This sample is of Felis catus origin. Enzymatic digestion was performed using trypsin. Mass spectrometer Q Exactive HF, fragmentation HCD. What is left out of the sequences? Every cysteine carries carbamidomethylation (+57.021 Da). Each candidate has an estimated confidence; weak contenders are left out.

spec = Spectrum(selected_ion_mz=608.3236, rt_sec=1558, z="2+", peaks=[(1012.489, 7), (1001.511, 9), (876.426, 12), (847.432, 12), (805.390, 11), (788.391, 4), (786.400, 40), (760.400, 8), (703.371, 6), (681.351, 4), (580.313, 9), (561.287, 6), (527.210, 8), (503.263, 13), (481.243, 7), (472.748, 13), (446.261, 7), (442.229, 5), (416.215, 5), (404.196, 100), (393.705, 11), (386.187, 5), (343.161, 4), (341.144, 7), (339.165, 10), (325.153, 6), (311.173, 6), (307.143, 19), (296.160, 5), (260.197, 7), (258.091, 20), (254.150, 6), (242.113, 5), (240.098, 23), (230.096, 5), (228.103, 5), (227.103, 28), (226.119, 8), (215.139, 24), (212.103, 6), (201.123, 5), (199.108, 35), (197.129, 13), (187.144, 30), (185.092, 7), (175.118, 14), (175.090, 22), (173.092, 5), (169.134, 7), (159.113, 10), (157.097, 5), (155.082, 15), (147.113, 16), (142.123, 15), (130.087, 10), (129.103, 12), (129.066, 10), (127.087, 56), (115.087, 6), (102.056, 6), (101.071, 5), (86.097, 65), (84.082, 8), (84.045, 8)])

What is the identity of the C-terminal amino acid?
Lysine, i.e. K.

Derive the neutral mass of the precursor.
1214.633 Da [(m/z − 1.00728) × 2].

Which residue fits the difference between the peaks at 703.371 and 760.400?
Difference 57.029, in line with glycine (G) (residue mass 57.021).

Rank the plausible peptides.
- ITGPSGTVVPCK | 99%

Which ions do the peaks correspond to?
y1 (147.113), y2 (307.143), y3 (404.196), y4 (503.263), y6 (703.371), y7 (760.400), y8 (847.432), y9++ (472.748), y10 (1001.511), b2 (215.139), y1-H2O (129.103), y1-NH3 (130.087), y3-H2O (386.187), b2-H2O (197.129), b3-H2O (254.150), a2 (187.144), internal GPS (242.113), internal TGPS (343.161), internal PSGTV (442.229), K-NH3 immonium (84.082), L/I immonium (86.097)

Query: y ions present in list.
y1, y2, y3, y4, y6, y7, y8, y9 and y10.